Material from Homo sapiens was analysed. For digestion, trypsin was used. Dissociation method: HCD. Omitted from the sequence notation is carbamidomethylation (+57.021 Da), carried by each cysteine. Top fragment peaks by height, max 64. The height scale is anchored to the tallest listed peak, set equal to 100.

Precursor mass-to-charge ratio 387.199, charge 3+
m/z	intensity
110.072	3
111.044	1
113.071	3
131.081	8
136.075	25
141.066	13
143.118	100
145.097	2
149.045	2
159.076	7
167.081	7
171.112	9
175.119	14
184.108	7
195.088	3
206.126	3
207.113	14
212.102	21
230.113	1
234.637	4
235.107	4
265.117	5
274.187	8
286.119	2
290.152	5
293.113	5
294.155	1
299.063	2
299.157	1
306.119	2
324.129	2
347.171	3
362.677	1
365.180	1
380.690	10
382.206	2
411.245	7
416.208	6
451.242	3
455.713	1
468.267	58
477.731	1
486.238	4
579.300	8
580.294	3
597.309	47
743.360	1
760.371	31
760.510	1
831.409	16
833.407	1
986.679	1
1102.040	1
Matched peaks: {"immonium H": 110.072, "int(GT-CO)": 131.081, "immonium Y": 136.075, "int(GT-H2O)": 141.066, "a2": 143.118, "int(GT)": 159.076, "b2": 171.112, "y1": 175.119, "int(GH)": 195.088, "y3 2+": 206.126, "int(AY-CO)": 207.113, "int(GTA-H2O)": 212.102, "int(GTA)": 230.113, "y4 2+": 234.637, "int(AY)": 235.107, "int(YE-CO)": 265.117, "y2": 274.187, "y5-H2O 2+": 290.152, "int(YE)": 293.113, "int(GHV)": 294.155, "y5 2+": 299.157, "int(EGH-H2O)": 306.119, "int(EGH)": 324.129, "y6 2+": 380.690, "b5-H2O": 382.206, "y3": 411.245, "y7 2+": 416.208, "y4-NH3": 451.242, "y4": 468.267, "y9-H2O 2+": 486.238, "y5-H2O": 579.300, "precursor 2+": 580.294, "y5": 597.309, "y6": 760.371, "y7": 831.409}
Top hit: GIGTAYEGHVR
Chance of being right: 99%
Chemical formula: C50H78N16O16 | Monoisotopic mass: 1158.5782 Da | Protein: Serine/threonine-protein kinase MRCK alpha (CDC42BPA, Q5VT25) | Order not shown by the fragments: G1-I2, G3-T4